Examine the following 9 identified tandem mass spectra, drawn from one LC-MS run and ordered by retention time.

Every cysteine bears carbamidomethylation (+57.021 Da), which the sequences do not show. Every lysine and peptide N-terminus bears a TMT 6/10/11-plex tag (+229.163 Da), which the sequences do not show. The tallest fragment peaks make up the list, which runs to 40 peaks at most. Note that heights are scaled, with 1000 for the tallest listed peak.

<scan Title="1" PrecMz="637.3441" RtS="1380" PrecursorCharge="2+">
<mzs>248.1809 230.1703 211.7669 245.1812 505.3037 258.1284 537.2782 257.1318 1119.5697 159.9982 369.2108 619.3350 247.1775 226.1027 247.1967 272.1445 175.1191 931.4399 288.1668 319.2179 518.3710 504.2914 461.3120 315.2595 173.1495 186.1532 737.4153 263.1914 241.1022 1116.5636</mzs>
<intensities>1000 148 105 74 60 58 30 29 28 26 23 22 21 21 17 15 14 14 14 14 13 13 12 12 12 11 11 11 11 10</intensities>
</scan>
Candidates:
- IAAHDFQSR: 90%
Formula: C53[13C]4H89N16[15N]O16; Intensity explained: 14%
Annotation:
175.1191 → y1
230.1703 → tag ion
315.2595 → a1
369.2108 → b5 2+
537.2782 → y4
737.4153 → b5
931.4399 → y8

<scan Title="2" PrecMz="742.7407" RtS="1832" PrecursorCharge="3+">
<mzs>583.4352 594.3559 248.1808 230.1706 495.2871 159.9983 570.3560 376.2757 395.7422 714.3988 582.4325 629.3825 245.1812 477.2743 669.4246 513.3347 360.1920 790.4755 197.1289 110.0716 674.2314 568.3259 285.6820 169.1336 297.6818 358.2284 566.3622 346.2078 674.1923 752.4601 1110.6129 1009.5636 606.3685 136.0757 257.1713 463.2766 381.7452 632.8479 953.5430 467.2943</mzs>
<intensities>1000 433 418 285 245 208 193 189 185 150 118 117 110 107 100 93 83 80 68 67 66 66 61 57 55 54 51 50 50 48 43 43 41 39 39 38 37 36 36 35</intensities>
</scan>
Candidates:
- QHVPVYVTEQM[Oxidation]VGHK: 99%
Formula: C94[13C]8H162N24[15N]2O27S; Intensity explained: 55%
Annotation:
110.0716 → immonium H
136.0757 → immonium Y
169.1336 → int VP-CO
197.1289 → int VP
230.1706 → tag ion
257.1713 → y2 2+
285.6820 → y3 2+
297.6818 → b3 2+
346.2078 → b4 2+
358.2284 → b1
360.1920 → int PVY
376.2757 → y1
395.7422 → b5 2+
467.2943 → a2
477.2743 → b6 2+
495.2871 → b2
513.3347 → y2
566.3622 → a3
568.3259 → b8-H2O 2+
570.3560 → y3
594.3559 → b3
632.8479 → b9-H2O 2+
669.4246 → y4
752.4601 → y5-CH4SO
790.4755 → b5
953.5430 → b6
1009.5636 → y7-CH4SO
1110.6129 → y8-CH4SO

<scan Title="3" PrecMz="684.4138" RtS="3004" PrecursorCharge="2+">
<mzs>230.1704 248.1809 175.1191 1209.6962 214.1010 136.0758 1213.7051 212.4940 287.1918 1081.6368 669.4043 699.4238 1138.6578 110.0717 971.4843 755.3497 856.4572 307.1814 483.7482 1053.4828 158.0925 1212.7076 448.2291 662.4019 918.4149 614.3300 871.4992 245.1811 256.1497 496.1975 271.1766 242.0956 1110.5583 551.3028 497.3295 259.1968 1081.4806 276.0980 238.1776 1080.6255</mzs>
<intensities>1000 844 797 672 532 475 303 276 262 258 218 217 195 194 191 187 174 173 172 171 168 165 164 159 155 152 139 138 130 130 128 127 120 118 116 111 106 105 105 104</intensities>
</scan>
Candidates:
- GPLTTPIGGGIR: 90%
Formula: C58[13C]4H107N16[15N]O17; Intensity explained: 35%
Annotation:
158.0925 → y1-NH3
175.1191 → y1
230.1704 → tag ion
259.1968 → a1
271.1766 → y2-NH3
287.1918 → b1
497.3295 → b3
669.4043 → y7
699.4238 → b5
871.4992 → y9
1080.6255 → b10
1081.6368 → y11

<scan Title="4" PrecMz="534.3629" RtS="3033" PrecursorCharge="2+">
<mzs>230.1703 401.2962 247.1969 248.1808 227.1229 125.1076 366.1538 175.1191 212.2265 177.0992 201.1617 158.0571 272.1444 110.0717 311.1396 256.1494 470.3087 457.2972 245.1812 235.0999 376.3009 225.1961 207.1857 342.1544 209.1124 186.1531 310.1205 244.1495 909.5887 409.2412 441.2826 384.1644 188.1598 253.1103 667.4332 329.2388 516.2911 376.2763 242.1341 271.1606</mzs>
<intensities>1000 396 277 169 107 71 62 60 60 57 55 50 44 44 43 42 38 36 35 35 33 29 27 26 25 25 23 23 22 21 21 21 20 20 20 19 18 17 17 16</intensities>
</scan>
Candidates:
- VQPLILR: 90%
Formula: C47[13C]4H91N12[15N]O11; Intensity explained: 36%
Annotation:
175.1191 → y1
230.1703 → tag ion
329.2388 → b1
457.2972 → b2
667.4332 → b4

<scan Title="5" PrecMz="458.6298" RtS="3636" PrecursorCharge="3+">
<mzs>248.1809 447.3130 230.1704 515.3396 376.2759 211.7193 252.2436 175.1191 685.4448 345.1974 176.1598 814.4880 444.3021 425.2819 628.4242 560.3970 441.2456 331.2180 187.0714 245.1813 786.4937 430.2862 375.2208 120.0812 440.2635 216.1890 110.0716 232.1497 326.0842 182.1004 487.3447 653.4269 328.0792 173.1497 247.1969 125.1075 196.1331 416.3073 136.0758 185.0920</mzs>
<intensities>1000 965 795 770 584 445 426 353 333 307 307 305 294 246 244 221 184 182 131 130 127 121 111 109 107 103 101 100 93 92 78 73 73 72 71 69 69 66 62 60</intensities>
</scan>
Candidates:
- TIALGELAK: 99%
Formula: C57[13C]8H114N12[15N]2O17; Intensity explained: 52%
Annotation:
187.0714 → int GE
230.1704 → tag ion
331.2180 → b1
376.2759 → y1
416.3073 → a2
430.2862 → y2-NH3
444.3021 → b2
447.3130 → y2
487.3447 → a3
515.3396 → b3
560.3970 → y3
628.4242 → b4
685.4448 → b5
786.4937 → a6
814.4880 → b6

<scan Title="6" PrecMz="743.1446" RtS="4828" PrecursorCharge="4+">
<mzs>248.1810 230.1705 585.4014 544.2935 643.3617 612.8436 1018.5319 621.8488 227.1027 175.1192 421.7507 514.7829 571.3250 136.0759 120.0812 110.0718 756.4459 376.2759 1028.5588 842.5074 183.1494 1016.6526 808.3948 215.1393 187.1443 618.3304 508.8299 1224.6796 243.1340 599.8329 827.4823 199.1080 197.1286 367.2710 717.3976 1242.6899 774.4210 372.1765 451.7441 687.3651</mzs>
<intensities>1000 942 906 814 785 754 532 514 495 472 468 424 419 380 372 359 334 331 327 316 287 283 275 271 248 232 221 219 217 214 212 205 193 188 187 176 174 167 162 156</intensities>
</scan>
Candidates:
- AQDVIANGGTPEIGNLATPINSSPFTR: 90%
Formula: C126[13C]4H210N35[15N]O43; Intensity explained: 31%
Annotation:
120.0812 → immonium F
175.1192 → y1
230.1705 → tag ion
544.2935 → b3
643.3617 → b4
756.4459 → b5
808.3948 → y7
827.4823 → b6
1018.5319 → y9

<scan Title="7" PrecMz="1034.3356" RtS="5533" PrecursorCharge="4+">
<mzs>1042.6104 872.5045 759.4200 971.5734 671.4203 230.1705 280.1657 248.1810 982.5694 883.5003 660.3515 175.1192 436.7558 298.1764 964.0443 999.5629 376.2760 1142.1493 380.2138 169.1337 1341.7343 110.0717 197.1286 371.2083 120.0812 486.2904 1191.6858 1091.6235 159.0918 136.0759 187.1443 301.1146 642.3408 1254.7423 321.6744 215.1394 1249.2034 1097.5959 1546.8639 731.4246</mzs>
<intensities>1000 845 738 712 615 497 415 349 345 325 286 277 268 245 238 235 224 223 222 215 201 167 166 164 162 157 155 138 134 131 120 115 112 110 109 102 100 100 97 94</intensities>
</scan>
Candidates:
- TGANSVLVAPVTIGQDVTIAAGSTINKDVPDGALAIAR: 90%
Formula: C175[13C]8H311N47[15N]2O58; Intensity explained: 80%
Annotation:
169.1337 → int PV-CO
175.1192 → y1
187.1443 → int TI-CO
197.1286 → int PV
215.1394 → int TI
230.1705 → tag ion
280.1657 → int PVT-H2O
298.1764 → int PVT
301.1146 → int GQD
642.3408 → b5-H2O
660.3515 → b5
671.4203 → y7
731.4246 → a6
759.4200 → b6
872.5045 → b7
883.5003 → y9
964.0443 → y17 2+
971.5734 → b8
982.5694 → y10
999.5629 → y18 2+
1042.6104 → b9
1091.6235 → y20 2+
1097.5959 → y11
1142.1493 → y21 2+
1191.6858 → y22 2+
1249.2034 → y23 2+
1341.7343 → y25 2+
1546.8639 → y29 2+

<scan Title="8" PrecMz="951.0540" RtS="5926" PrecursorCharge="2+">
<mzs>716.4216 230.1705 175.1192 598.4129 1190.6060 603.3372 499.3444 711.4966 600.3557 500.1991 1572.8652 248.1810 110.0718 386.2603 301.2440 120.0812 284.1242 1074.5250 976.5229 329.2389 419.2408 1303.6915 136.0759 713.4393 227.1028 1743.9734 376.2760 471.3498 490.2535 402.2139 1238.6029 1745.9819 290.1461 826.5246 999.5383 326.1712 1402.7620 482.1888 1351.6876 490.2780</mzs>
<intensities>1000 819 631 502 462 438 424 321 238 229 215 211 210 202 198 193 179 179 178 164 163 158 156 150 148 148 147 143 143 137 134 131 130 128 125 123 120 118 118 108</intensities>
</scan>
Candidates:
- VGLVIPVEISVFEDR: 99%
Formula: C85[13C]4H146N19[15N]O25; Intensity explained: 49%
Annotation:
120.0812 → immonium F
175.1192 → y1
230.1705 → tag ion
290.1461 → y2
301.2440 → a1
326.1712 → int PVE
329.2389 → b1
386.2603 → b2
471.3498 → a3
499.3444 → b3
598.4129 → b4
711.4966 → b5
1190.6060 → y10
1303.6915 → y11
1402.7620 → y12
1572.8652 → y14
Probable second peptide in the scan: EMLLPADTDANVIMMGTGTGIAPFR (3+, m/z 950.82): y3 419.2408, b2 490.2535, y4 490.2780, b3 603.3372, b4 716.4216, y10 976.5229, b7 999.5383, y12 1238.6029, y13 1351.6876

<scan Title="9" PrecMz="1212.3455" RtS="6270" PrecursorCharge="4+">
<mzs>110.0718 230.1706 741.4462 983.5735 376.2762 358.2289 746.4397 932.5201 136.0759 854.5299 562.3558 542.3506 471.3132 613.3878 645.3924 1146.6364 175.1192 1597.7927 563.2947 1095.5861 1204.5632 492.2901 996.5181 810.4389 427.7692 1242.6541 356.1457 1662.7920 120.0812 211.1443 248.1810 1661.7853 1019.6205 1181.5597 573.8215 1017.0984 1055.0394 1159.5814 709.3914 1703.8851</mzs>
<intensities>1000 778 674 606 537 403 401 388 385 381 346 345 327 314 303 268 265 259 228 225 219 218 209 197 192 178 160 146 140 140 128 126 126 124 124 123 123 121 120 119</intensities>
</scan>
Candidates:
- QIAAQIEYM[Oxidation]IEQGFHPLIEFNEHSNPEEFYWTM[Oxidation]WK: 90%
Formula: C219[13C]8H323N49[15N]2O63S2; Intensity explained: 83%
Annotation:
110.0718 → immonium H
120.0812 → immonium F
136.0759 → immonium Y
211.1443 → int PL
230.1706 → tag ion
356.1457 → int PEE
358.2289 → b1
376.2762 → y1
471.3132 → b2
542.3506 → b3
562.3558 → y2
613.3878 → b4
645.3924 → y3-CH4SO
709.3914 → y3
741.4462 → b5
746.4397 → y4-CH4SO
810.4389 → y4
854.5299 → b6
932.5201 → y5-CH4SO
983.5735 → b7
996.5181 → y5
1095.5861 → y6-CH4SO
1146.6364 → b8
1159.5814 → y6
1242.6541 → y7-CH4SO
1597.7927 → y10-CH4SO
1661.7853 → y10
1662.7920 → y10 13C

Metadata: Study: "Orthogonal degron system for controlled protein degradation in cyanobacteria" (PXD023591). Derived from Synechococcus elongatus PCC 7942 = FACHB-805. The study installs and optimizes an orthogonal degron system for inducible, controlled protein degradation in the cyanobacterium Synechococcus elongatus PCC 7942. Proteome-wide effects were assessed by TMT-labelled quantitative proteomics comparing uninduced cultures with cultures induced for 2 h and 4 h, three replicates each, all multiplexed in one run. Sample details: strain: PCC 7942; method: TMT labelling, nanoLC-MS/MS Q Exactive HF-X, HCD DDA; mixed conditions: uninduced, 2 h induced, 4 h induced degron system (3 replicates each). Proteins were proteolysed with trypsin.